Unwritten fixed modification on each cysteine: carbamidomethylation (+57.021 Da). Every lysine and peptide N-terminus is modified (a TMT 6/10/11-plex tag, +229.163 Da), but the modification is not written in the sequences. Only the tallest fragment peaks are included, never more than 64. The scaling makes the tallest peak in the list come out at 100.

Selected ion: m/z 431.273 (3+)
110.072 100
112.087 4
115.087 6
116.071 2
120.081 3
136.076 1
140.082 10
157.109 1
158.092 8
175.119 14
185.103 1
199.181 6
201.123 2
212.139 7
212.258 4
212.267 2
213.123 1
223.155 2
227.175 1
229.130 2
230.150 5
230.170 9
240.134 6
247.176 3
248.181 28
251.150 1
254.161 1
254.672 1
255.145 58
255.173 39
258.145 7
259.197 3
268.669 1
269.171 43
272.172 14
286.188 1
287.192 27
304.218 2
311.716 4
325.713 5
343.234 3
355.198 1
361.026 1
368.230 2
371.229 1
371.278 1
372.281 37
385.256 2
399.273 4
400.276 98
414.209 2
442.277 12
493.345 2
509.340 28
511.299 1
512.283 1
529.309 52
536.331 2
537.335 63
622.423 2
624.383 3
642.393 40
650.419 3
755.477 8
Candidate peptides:
1. GLHLLSGLPR, very high, 99%
Elemental formula: C56[13C]4H103N16[15N]O14; Calculated mass: 1290.7975 Da; Backbone bonds with an ion: 9 of 9; From protein: Cell shape-determining protein MreB (mreB, Q31RI7); Location: 234-243; Organism: Synechococcus elongatus; Precursor neutral mass: 1290.797 Da; Order not fixed by the main ion series: none
Ion assignments: imm(H) 110.072; b2 400.276; b3 537.335; y2-NH3 255.145; y5 529.309; b3++ 269.171; y6 642.393; a2 372.281; a3 509.340; b1 287.192; y1 175.119; y2 272.172; y4 442.277; intact tag 230.170; y7 755.477; y1-NH3 158.092; int. LSG 258.145; int. LSG-H2O 240.134; int. LL-CO 199.181; b4++ 325.713; imm(R-NH3) 112.087; y6-H2O 624.383; a1 259.197; b4 650.419; y3 385.256; y3-NH3 368.230; a4 622.423; int. LS 201.123; int. LH-CO 223.155; int. LLSG 371.229; int. LH 251.150; y5-H2O 511.299; y5-NH3 512.283; int. LL 227.175; y2-H2O 254.161; int. SGLP 355.198; y1-H2O 157.109

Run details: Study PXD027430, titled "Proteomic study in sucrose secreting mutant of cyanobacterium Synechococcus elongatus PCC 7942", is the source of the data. Organism(s): Synechococcus elongatus PCC 7942 = FACHB-805. Sample conditions: strain: PCC 7942. The digesting enzyme was trypsin. Measurements were performed with Q Exactive HF as the instrument.